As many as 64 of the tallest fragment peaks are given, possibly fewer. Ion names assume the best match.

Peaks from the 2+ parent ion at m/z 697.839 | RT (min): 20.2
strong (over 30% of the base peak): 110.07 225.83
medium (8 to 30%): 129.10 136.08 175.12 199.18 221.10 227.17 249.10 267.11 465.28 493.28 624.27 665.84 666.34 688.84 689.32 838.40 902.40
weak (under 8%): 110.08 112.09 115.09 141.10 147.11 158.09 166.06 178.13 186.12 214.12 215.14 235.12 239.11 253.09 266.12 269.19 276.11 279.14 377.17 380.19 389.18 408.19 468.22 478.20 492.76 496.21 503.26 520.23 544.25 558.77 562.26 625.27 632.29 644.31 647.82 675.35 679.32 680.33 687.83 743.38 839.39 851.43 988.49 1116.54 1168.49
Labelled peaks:
110.07 immonium H
199.18 a2
215.14 y2-CH4SO
227.17 b2
235.12 int. HP
239.11 int. EH-CO
249.10 int. EH-H2O
266.12 int. HQ
267.11 int. EH
279.14 y2
380.19 int. IEH
389.18 y3-H2O
493.28 b4
496.21 int. PSSSH
520.23 y9++
544.25 y4
558.77 b10++
624.27 int. PSSSHQ
632.29 b11++
665.84 p-CH4SO++
666.34 p-CH4SO++ isotope
688.84 p-H2O++
689.32 p-NH3++
838.40 y8-CH4SO
851.43 b8
902.40 y8
988.49 b9
1116.54 b10
1168.49 y10
Sequence: LIEHPSSSHQM(ox)L
Certainty: firm, 99%
Mods: oxidation on M11
Elemental formula: C59H95N17O20S
Theoretical neutral mass: 1393.6660 Da
Explained intensity: 59%
Bond coverage: 7 of 11
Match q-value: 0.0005
Organism: Homo sapiens
Specificity: one end was not made by the enzyme
Residues whose order the peaks leave open: P5-S8

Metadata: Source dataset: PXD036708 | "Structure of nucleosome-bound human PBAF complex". Source organism: Homo sapiens. PBAF (expressed in Expi293F cells) mixed 1:1 with acetylated nucleosome plus ADP-BeF3, cross-linked with DSS, acetone precipitated, reduced, alkylated, trypsin digested, C18 desalted; EASY-nLC, Q Exactive DDA, pLink2 analysis. Experimental condition: strain: Expi293F; material: purified recombinant PBAF complex bound to acetylated nucleosome; treatment: DSS cross-linking with ADP-BeF3. The digest was prepared with trypsin. Instrument: Q Exactive, HCD.